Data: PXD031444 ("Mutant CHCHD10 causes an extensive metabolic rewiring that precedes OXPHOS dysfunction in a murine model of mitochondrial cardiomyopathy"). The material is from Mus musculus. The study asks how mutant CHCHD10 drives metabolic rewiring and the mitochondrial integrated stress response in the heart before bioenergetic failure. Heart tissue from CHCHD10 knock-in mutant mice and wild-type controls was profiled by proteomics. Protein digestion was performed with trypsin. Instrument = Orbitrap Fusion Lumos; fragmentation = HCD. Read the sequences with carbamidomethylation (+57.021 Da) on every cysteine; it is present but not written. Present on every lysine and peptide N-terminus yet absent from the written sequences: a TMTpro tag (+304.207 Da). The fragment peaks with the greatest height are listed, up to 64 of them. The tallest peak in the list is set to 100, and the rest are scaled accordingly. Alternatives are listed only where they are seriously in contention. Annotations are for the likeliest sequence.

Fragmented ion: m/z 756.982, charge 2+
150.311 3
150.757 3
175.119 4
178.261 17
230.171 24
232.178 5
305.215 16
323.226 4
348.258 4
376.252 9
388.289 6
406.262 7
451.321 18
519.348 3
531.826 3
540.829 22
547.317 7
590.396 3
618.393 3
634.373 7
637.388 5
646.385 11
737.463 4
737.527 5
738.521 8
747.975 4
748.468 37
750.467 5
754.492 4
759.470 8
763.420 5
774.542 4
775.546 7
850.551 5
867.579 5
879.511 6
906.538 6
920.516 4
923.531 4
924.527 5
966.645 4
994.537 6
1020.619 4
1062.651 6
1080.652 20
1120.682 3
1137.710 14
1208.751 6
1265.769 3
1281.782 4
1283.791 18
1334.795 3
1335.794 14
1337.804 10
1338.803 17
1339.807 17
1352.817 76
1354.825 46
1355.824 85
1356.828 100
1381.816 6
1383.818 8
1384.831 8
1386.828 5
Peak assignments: parent-17(2+) at 748.47, y_1 at 451.32, intact tag at 305.22, y_7 at 1137.71, b_4 at 646.39, b_1 at 376.25, b_5 at 759.47, b_3 at 547.32, b_6 at 906.54, y_4 at 867.58, y_4-17 at 850.55, a_1 at 348.26, y_3 at 754.49, parent-18(2+) at 747.98, y_3-17 at 737.46, y_5 at 966.65, y_2-17 at 590.40, a_4 at 618.39, y_7-17 at 1120.68, b_7(2+) at 531.83
Proposed sequence: AGNVIFRK
Posterior probability: 0.99
Alternatives: none found
Mods: only the fixed ones
Calculated monoisotopic mass: 1511.9433 Da
Intensity explained: 21%
Cleavages seen: 6 of 7
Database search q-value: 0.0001
Protein match: Succinyl-CoA:3-ketoacid coenzyme A transferase 1, mitochondrial (Oxct1, Q9D0K2)
Taxon: Mus musculus
Measured neutral mass: 1511.949 Da
Order taken from the database: G2-N3